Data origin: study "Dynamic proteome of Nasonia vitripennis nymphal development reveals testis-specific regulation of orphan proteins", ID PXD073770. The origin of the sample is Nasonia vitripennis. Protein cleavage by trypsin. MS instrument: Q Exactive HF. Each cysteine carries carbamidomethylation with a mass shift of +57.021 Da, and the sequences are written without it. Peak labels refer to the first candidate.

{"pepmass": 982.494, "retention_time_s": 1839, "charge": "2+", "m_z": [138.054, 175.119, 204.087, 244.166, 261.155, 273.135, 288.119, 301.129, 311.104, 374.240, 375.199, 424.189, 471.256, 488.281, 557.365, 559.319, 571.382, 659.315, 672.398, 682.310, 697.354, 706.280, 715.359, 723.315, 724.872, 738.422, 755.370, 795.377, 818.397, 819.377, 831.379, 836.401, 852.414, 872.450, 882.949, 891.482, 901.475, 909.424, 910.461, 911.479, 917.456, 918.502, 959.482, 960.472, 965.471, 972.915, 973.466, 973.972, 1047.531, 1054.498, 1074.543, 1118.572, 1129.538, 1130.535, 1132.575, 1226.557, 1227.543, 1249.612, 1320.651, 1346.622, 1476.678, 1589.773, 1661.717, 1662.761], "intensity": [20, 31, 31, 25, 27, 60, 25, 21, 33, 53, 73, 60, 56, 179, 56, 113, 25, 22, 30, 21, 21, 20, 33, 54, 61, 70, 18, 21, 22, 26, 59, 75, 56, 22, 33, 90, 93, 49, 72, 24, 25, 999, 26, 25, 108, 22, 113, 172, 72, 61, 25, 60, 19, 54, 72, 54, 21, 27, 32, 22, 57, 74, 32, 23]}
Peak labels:
261.155	y2
375.199	y3
488.281	y4
738.422	y6
910.461	y8
1047.531	y9
1118.572	y10
1249.612	y11
1320.651	y12
724.872	y13(2+)
288.119	b3
715.359	b7
917.456	b9
1054.498	b10
1226.557	b12
682.310	b13(2+)
1476.678	b14
1589.773	b15
795.377	b15(2+)
852.414	b16(2+)
909.424	b17(2+)
471.256	y4-NH3
697.354	b7-H2O
973.466	precursor-H2O(2+)
973.972	precursor-NH3(2+)
Rank 1: AESLDKAMAHGDHIINNK
Conf.: 90%
Could also be: nothing close
Calculated monoisotopic mass: 1962.9582 Da | Explained intensity: 37% | Backbone bonds with an ion: 13 of 17 | Source protein: RRM domain-containing protein (100120768, A0A7M7LRB5) | Taxon: Nasonia vitripennis | Neutral mass: 1962.973 Da | Residues whose order the peaks leave open: A1-S3, L4-D5, G11-D12